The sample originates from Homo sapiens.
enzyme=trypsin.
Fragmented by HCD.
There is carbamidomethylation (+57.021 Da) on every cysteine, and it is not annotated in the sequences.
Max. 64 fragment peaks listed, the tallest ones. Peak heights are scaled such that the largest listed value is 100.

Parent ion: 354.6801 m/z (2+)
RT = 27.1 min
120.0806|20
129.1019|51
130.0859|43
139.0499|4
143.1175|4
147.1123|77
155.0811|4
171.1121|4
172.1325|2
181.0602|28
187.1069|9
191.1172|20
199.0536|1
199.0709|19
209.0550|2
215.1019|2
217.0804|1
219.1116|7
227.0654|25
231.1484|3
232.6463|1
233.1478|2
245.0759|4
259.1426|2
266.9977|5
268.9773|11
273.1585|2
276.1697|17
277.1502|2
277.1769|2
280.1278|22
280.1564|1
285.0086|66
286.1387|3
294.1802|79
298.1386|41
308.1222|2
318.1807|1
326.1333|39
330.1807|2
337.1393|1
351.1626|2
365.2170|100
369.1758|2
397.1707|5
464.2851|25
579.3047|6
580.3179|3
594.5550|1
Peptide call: EDVAFK 99%
Calculated monoisotopic mass: 707.3490 Da | Cleavages seen: 4 of 5 | Organism: Homo sapiens
Peak assignments:
120.0806|20 = immonium F
129.1019|51 = y1-H2O
130.0859|43 = y1-NH3
139.0499|4 = none
143.1175|4 = int(VA-CO)
147.1123|77 = y1
155.0811|4 = none
171.1121|4 = int(VA)
172.1325|2 = none
181.0602|28 = none
187.1069|9 = int(DV-CO)
191.1172|20 = int(AF-CO)
199.0536|1 = none
199.0709|19 = none
209.0550|2 = none
215.1019|2 = int(DV)
217.0804|1 = a2
219.1116|7 = int(AF)
227.0654|25 = b2-H2O
231.1484|3 = none
232.6463|1 = y4^2+
233.1478|2 = none
245.0759|4 = b2
259.1426|2 = none
266.9977|5 = none
268.9773|11 = none
273.1585|2 = none
276.1697|17 = y2-H2O
277.1502|2 = y2-NH3
277.1769|2 = none
280.1278|22 = none
280.1564|1 = none
285.0086|66 = none
286.1387|3 = int(DVA)
294.1802|79 = y2
298.1386|41 = none
308.1222|2 = none
318.1807|1 = int(VAF)
326.1333|39 = b3-H2O
330.1807|2 = none
337.1393|1 = none
351.1626|2 = none
365.2170|100 = y3
369.1758|2 = none
397.1707|5 = b4-H2O
464.2851|25 = y4
579.3047|6 = none
580.3179|3 = none
594.5550|1 = none